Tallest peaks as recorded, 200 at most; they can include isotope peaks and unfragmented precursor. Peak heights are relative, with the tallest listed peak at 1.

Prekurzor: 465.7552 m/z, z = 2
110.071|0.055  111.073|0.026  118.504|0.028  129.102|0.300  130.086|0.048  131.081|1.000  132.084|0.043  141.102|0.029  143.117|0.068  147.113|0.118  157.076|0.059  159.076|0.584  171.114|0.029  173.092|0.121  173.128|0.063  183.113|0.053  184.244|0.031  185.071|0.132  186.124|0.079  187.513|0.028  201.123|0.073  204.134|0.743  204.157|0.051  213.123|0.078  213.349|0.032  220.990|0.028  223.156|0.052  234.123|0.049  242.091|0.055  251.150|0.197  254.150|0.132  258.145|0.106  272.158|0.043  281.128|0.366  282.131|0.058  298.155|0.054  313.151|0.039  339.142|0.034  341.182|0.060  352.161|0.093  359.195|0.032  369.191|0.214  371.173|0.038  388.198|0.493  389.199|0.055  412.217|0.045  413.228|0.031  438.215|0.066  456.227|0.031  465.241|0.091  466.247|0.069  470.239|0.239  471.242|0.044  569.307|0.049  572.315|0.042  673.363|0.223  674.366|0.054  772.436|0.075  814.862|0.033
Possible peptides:
1. GTVWKPDK - probable, 85%
2. another sequence or form - unlikely, 15%
Modifications: none
Precursor error: -1.3 ppm
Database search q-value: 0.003
Precursor neutral mass: 929.496 Da
Matched peaks: y1-H2O+ (129.102), y1-NH3+ (130.086), a2+ (131.081), a2+ isotope (132.084), y1+ (147.113), b2+ (159.076), b3+ (258.145), y3-H2O+ (341.182), y3+ (359.195), b5+ (572.315), y5+ (673.363), y5+ isotope (674.366), y6+ (772.436)

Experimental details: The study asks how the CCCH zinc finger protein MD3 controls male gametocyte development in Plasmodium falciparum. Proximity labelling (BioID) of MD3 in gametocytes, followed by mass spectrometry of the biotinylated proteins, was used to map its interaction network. Sample conditions: organism: Plasmodium falciparum. Enzyme: trypsin. The data were collected using HCD fragmentation.